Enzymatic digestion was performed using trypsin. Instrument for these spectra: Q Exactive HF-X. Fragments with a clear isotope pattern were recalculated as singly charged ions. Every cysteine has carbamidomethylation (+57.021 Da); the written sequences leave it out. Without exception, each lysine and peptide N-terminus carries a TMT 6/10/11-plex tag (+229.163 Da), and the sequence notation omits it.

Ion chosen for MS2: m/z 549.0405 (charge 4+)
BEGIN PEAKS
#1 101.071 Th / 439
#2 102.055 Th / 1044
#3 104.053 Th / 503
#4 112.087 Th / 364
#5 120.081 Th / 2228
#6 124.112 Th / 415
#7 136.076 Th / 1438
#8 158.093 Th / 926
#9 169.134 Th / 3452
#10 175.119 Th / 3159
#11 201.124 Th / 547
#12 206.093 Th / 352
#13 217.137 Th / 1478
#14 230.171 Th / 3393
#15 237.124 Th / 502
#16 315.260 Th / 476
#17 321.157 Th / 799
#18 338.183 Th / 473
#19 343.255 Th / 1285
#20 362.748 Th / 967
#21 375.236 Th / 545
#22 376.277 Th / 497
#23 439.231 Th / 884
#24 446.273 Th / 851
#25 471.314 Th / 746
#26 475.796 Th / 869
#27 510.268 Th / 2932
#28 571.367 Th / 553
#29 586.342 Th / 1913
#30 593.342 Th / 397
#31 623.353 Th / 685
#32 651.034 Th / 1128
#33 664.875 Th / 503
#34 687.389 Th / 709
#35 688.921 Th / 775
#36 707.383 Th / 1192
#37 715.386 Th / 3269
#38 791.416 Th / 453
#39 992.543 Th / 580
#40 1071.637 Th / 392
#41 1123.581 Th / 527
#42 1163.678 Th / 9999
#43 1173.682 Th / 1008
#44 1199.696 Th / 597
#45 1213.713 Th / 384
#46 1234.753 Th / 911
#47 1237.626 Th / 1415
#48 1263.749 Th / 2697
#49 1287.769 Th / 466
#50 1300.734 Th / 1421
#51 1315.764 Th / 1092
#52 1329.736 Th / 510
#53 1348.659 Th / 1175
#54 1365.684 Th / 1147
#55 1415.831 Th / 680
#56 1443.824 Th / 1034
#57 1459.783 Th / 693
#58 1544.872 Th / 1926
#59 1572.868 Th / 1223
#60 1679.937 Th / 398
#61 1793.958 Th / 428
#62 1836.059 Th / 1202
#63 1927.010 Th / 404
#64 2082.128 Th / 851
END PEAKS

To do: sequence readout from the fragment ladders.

The precursor ion (m/z 549.0405, charge 4+) has a neutral mass of 2192.133 Da.

y ladder, read from the C-terminal end, beginning with water plus a proton (19.018):
y1 175.119: +156.101 = R
y(n) 992.543: +817.424 = a gap that this step does not resolve
y(n) 1123.581: +131.038 = M
y(n) 1237.626: +114.045 = N
y(n) 1365.684: +128.058 = Q
From the last y ion to the intact peptide (MH+): 827.46 = a gap that this step does not resolve

b series, reading in from the N-terminus, initial value a proton (1.007):
b1 343.255: +342.248 = L/I with the terminal +229.16
b2 471.314: +128.059 = Q
b3 586.342: +115.028 = D
b4 715.386: +129.044 = E

The complement of y 1365.684 lies 113.08 from b 715.386: L/I

These singly charged ions give only part of the sequence: LQDELQNM(817.424 Da)R. L = Leu or Ile.

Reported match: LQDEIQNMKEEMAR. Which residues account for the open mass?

817.424 = K(tmt)EEMA (calculated 817.421)
Total: 2192.134 Da calculated, 2192.133 Da from the precursor.

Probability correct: 99%
Explained peaks: y1 at 175.119, y6 at 992.543, y7 at 1123.581, y8 at 1237.626, y9 at 1365.684, b1 at 343.255, b2 at 471.314, b3 at 586.342, b4 at 715.386, y1-17 at 158.093, y9-17 at 1348.659, a1 at 315.260, a4 at 687.389, imm. Q at 101.071, imm. E at 102.055, imm. M at 104.053, imm. R-17 at 112.087, intact tag at 230.171